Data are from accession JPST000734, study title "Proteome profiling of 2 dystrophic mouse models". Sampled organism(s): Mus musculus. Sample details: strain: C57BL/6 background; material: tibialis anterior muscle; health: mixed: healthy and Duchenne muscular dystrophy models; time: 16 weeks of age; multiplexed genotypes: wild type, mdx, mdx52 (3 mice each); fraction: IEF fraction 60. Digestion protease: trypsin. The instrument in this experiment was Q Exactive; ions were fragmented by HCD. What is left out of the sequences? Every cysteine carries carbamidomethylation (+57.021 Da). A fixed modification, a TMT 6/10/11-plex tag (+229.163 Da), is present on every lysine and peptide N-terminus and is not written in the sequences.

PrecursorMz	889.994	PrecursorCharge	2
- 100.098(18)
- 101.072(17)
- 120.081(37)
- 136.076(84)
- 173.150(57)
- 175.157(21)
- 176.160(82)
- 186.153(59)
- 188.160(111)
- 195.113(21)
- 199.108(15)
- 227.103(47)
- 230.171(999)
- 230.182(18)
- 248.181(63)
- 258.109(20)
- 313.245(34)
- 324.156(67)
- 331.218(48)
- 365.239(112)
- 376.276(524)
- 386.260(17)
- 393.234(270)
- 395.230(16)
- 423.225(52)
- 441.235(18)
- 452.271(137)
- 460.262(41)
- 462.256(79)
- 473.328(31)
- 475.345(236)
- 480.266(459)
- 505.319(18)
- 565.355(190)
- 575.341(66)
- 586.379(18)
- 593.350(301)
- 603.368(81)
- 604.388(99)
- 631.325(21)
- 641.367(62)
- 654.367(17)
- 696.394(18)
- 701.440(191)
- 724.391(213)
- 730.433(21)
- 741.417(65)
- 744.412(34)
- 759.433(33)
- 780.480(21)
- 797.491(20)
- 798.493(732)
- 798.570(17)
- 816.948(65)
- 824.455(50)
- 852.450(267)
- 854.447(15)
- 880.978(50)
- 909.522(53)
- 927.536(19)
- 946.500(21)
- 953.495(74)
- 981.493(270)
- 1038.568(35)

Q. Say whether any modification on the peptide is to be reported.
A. None.

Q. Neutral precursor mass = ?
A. That works out to 1777.973 Da: (m/z − 1.00728) × 2.

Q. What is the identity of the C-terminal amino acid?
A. Residue: lysine (K).

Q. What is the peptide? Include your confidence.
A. {"YSIMQEPPEVK": "very high, 99%"}

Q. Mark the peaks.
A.
y1 +K 376.276
y2 +V 475.345
y3 +E 604.388
y4 +P 701.440
y5 +P 798.493
y6 +E 927.536
b1 +Y 393.234
b2 +S 480.266
b3 +I 593.350
b4 +M 724.391
b5 +Q 852.450
b6 +E 981.493
y3-H2O 586.379
y5-H2O 780.480
y6-H2O 909.522
y7-NH3 1038.568
b2-H2O 462.256
b3-H2O 575.341
a1 365.239
a2 452.271
a3 565.355
a4 696.394
a5 824.455
a6 953.495
int PP 195.113
int EP-CO 199.108
int EP 227.103
int QE 258.109
int EPP 324.156
int PPEV 423.225
Q immonium 101.072
Y immonium 136.076
intact tag 230.171